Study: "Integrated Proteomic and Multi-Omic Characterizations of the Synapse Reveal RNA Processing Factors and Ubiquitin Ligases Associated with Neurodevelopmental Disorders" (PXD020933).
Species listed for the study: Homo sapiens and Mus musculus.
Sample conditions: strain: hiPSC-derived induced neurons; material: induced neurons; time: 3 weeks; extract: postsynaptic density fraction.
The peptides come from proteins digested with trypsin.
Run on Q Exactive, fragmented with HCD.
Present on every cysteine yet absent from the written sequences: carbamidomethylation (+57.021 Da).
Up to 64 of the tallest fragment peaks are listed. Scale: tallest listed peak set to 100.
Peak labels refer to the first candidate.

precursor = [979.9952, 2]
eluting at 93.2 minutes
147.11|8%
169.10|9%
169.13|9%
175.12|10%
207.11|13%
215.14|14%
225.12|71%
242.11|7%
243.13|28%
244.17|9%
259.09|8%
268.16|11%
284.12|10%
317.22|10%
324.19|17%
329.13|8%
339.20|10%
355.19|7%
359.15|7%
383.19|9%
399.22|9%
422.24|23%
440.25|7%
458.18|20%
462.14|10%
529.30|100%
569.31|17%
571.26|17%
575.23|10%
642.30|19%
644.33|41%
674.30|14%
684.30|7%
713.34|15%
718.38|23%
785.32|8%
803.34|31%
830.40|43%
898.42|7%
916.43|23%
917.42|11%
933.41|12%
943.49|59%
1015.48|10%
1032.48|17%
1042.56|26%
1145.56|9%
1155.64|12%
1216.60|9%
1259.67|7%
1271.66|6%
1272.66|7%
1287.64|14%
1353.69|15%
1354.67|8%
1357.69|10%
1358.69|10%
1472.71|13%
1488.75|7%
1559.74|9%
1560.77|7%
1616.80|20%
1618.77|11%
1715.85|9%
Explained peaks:
  147.11 y1 +K
  317.22 y3 +AV
  529.30 y5 +PD
  644.33 y6 +D
  830.40 y7 +W
  943.49 y8 +I
  1042.56 y9 +V
  1155.64 y10 +L
  1357.69 y12 +SD
  1472.71 y13 +D
  1559.74 y14 +S
  1616.80 y15 +G
  1715.85 y16 +V
  917.42 b9
  569.31 y10-H2O^2+
  284.12 int(PDA)
  359.15 int(VGSD)
  383.19 int(PDAV)
  1358.69 y12 M+1
Candidate peptides:
- [Carbamyl]-ISVGSDSDLVIWDPDAVK, 80%